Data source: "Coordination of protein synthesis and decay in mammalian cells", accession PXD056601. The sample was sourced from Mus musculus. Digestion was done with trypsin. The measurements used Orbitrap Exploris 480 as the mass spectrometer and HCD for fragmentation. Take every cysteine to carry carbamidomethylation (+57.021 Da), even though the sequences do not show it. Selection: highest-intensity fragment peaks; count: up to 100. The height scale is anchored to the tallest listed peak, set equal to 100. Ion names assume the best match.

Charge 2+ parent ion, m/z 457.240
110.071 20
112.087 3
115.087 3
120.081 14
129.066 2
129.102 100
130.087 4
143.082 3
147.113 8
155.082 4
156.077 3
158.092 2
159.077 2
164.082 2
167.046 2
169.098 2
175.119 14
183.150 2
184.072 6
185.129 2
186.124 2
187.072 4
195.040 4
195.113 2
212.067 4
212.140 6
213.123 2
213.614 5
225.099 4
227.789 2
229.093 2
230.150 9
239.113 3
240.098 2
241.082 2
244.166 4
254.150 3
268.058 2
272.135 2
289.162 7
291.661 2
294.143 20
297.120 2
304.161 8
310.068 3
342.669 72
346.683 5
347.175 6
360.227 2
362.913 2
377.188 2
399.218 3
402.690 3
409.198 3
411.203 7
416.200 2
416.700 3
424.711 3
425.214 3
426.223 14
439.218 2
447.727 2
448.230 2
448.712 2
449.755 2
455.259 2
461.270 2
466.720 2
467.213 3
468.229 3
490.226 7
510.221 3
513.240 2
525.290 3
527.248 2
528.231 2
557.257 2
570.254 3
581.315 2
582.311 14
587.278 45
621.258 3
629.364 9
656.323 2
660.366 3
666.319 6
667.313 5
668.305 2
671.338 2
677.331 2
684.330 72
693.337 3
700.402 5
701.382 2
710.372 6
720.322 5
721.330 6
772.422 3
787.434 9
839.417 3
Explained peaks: [(175.119, "y1"), (304.161, "y2"), (490.226, "y4"), (587.278, "y5"), (294.143, "y5^2"), (684.330, "y6"), (342.669, "y6^2"), (230.150, "b2"), (158.092, "y1-NH3"), (570.254, "y5-NH3"), (666.319, "y6-H2O"), (212.140, "b2-H2O"), (213.123, "b2-NH3"), (448.230, "p-H2O^2"), (510.221, "internal PPGEE"), (112.087, "imm. R-NH3")]
Peptide: TKPPGEER - confident
Molecular formula: C38H64N12O14 | Monoisotopic mass: 912.4665 Da | Backbone bonds with an ion: 5 of 7 | Protein match: PC4 and SFRS1-interacting protein (Psip1, Q99JF8) | Observed mass: 912.465 Da
Apparently also in the isolation window: NNDGEEQGVHNR (3+), giving b2 229.093, y2 289.162, y3 426.223, y4 525.290, y5 582.311, y6 710.372, y7 839.417